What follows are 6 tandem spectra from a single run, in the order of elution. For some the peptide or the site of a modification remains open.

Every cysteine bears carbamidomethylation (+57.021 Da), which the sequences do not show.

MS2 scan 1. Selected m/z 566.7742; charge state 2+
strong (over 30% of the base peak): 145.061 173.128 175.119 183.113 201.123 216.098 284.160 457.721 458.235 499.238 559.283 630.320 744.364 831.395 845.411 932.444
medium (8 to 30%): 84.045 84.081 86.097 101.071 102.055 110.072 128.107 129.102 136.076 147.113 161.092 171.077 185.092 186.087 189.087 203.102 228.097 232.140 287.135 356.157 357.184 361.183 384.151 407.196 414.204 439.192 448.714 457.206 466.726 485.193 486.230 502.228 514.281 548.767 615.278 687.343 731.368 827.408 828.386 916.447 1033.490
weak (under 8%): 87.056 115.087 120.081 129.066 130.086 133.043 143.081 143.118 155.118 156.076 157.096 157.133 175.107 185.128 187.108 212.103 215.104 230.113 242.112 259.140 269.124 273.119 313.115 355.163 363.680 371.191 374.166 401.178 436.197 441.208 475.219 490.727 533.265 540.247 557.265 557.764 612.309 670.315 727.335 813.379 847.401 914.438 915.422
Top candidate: SGAANTPTAEGR isolated at M+1 [firm]
PTMs: none
Intensity explained: 29%
Observed mass: 1131.534 Da (M+1 peak)
Identified fragments: 630.320 [y6]; 216.098 [b3]; 175.119 [y1]; 845.411 [y8]; 145.061 [b2]; 731.368 [y7]; 287.135 [b4]; 84.045 [immonium E-H2O]; 232.140 [y2]; 916.447 [y9]; 357.184 [y7-H2O++]; 828.386 [y8-NH3]; 361.183 [y3]; 502.228 [b6]; 102.055 [immonium E]; 384.151 [b5-NH3]; 557.764 [prec-NH3++]; 557.265 [prec-H2O++]; 533.265 [y5]; 371.191 [internal TPTA]; 259.140 [a4]; 87.056 [immonium N]; 401.178 [b5]; 612.309 [y6-H2O]; 269.124 [b4-H2O]

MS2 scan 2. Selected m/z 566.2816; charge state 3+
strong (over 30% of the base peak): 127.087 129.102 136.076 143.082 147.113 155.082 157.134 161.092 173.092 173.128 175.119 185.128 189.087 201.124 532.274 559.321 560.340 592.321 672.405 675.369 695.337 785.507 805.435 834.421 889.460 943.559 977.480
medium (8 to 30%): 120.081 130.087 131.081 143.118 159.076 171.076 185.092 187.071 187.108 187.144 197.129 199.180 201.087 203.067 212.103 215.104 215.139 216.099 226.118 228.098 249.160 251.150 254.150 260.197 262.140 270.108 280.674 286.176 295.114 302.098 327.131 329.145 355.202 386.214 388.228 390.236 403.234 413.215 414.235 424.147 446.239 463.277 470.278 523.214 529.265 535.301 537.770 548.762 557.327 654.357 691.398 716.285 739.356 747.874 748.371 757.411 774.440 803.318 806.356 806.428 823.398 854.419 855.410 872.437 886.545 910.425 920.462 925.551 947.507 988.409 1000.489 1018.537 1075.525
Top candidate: AELRPSMSQYEVER isolated at M+2 [firm]
PTMs: none
Intensity explained: 21%
Observed mass: 1695.823 Da (M+2 peak)
Identified fragments: 136.076 [immonium Y]; 695.337 [y5]; 175.119 [y1]; 173.092 [a2]; 532.274 [y4]; 286.176 [a3]; 403.234 [y3]; 201.087 [b2]; 748.371 [y12++ 13C]; 1000.489 [b9]; 747.874 [y12++]; 654.357 [b6]; 739.356 [y12-NH3++]; 872.437 [b8]; 854.419 [b8-H2O]; 855.410 [b8-NH3]; 910.425 [y7]; 470.278 [b4]; 823.398 [y6]

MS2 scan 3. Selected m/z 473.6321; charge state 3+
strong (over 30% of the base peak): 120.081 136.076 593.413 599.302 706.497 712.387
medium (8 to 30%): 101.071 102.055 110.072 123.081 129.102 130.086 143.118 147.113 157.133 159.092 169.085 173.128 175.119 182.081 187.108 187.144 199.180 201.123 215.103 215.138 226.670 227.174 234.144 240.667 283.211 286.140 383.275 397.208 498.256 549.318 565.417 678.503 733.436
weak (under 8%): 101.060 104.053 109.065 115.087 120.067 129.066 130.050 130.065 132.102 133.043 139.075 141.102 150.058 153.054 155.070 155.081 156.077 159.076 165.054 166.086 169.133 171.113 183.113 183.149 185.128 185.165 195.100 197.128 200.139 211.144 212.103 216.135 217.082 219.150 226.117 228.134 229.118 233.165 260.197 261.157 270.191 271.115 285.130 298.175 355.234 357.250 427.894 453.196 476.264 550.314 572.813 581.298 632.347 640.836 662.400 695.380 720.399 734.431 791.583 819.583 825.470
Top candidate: IRLPLIITTYSK isolated at M+1 [firm]
PTMs: none
Intensity explained: 46%
Observed mass: 1417.874 Da (M+1 peak)
Identified fragments: 593.413 [b5]; 706.497 [b6]; 599.302 [y5]; 136.076 [immonium Y]; 712.387 [y6]; 129.102 [y1-H2O]; 383.275 [b3]; 234.144 [y2]; 147.113 [y1]; 397.208 [y3]; 565.417 [a5]; 498.256 [y4]; 678.503 [a6]; 130.086 [y1-NH3]; 240.667 [b4++]; 825.470 [y7]; 270.191 [b2]; 216.135 [y2-H2O]; 819.583 [b7]; 581.298 [y5-H2O]; 453.196 [internal TTYS]; 791.583 [a7]

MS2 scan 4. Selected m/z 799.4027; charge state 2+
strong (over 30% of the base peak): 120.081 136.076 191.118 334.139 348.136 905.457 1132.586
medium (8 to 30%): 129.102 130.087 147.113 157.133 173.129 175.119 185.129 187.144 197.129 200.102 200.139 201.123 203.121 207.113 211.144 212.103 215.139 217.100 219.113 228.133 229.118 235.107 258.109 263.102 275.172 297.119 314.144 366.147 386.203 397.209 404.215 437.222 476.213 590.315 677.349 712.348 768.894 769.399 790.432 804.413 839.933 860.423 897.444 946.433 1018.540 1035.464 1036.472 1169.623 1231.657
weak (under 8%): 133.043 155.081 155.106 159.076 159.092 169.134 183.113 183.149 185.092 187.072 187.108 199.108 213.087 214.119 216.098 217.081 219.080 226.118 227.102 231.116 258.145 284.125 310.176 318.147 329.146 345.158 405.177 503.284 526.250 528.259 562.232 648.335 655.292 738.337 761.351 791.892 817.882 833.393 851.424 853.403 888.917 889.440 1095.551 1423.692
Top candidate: FSMVNLDLSSVEQK isolated at M+1 [firm]
PTMs: none
Intensity explained: 38%
Observed mass: 1596.791 Da (M+1 peak)
Identified fragments: 120.081 [immonium F]; 1132.586 [y10]; 348.136 [b3-H2O]; 905.457 [y8]; 129.102 [y1-H2O]; 235.107 [b2]; 677.349 [y6]; 1018.540 [y9]; 147.113 [y1]; 366.147 [b3]; 790.432 [y7]; 207.113 [a2]; 1231.657 [y11]; 590.315 [y5]; 386.203 [y3-H2O]; 217.100 [b2-H2O]; 130.087 [y1-NH3]; 404.215 [y3]; 275.172 [y2]; 562.232 [b5-NH3]; 258.145 [y2-NH3]; 318.147 [internal SMV]; 345.158 [internal MVN]; 503.284 [y4]

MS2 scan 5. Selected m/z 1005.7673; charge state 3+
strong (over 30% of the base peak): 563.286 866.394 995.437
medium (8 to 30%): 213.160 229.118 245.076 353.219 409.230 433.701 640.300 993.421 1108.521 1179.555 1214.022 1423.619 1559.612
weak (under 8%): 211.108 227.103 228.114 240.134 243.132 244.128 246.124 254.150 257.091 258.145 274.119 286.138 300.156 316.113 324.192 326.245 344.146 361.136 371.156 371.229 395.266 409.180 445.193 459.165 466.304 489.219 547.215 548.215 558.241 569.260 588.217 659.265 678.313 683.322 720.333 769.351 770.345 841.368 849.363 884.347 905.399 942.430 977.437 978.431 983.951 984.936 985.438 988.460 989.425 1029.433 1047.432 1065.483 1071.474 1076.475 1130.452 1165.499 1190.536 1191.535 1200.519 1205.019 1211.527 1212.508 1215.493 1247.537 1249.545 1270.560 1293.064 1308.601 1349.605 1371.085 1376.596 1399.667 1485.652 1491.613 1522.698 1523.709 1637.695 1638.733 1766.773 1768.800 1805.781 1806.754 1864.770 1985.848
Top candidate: WSSDASSYYTVEDVDEALEPEACPHR isolated at M+2 [firm]
PTMs: only the fixed ones
Intensity explained: 55%
Observed mass: 3014.280 Da (M+2 peak)
Identified fragments: 866.394 [y7]; 995.437 [y8]; 1108.521 [y9]; 433.701 [y7++]; 409.230 [y3]; 1423.619 [y12]; 1179.555 [y10]; 640.300 [y5]; 229.118 [internal VE]; 245.076 [internal ED]; 1308.601 [y11]; 569.260 [y4]; 316.113 [internal DEA]; 769.351 [y6]; 1637.695 [y14]; 489.219 [y8-H2O++]; 1766.773 [y15]; 1491.613 [b13]; 274.119 [b2]; 344.146 [internal VED]; 361.136 [internal SSDA]; 1247.537 [b11]; 1523.709 [y13 13C]; 1190.536 [y20++]; 227.103 [internal EP]; 884.347 [b8]; 1065.483 [y18++]; 1522.698 [y13]; 246.124 [a2]; 983.951 [y17++]; 243.132 [internal LE]; 445.193 [internal TVED]; 977.437 [y8-H2O]; 1130.452 [b10-H2O]; 849.363 [y7-NH3]; 548.215 [b5 13C]; 211.108 [internal VE-H2O]; 547.215 [b5]

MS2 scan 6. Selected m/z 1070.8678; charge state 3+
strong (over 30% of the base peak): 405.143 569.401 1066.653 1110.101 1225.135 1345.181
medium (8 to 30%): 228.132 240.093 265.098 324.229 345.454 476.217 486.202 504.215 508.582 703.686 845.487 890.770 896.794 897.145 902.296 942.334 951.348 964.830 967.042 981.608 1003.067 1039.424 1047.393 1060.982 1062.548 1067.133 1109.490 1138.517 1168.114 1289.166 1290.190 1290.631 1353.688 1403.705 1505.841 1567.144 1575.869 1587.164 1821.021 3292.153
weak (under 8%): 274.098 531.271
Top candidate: SEMGVQENDGGTALMLAAEEGHADIIPLLVK isolated at M+2 [fair]; else SEMGVQEN(+0.98)DGGTALMLAAEEGHADIIPLLVK isolated at M+1 [speculative]
Either deamidation, or the instrument picked a heavier isotope.
Observed mass: 3209.582 Da (M+2 peak)
Identified fragments (best match): 569.401 [y5]; 405.143 [b4]; 1110.101 [y22++]; 1289.166 [y25++]; 504.215 [b5]; 476.217 [a5]; 1575.869 [y15]; 324.229 [internal IIP]; 1047.393 [b10]; 486.202 [b5-H2O]; 967.042 [y18++]

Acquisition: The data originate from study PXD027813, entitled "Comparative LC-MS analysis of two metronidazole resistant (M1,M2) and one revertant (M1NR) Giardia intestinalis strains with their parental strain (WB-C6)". The biological source of the sample is Giardia lamblia ATCC 50803. The peptides result from digestion with trypsin. Spectra were acquired by HCD fragmentation; the instrument was Q Exactive Plus.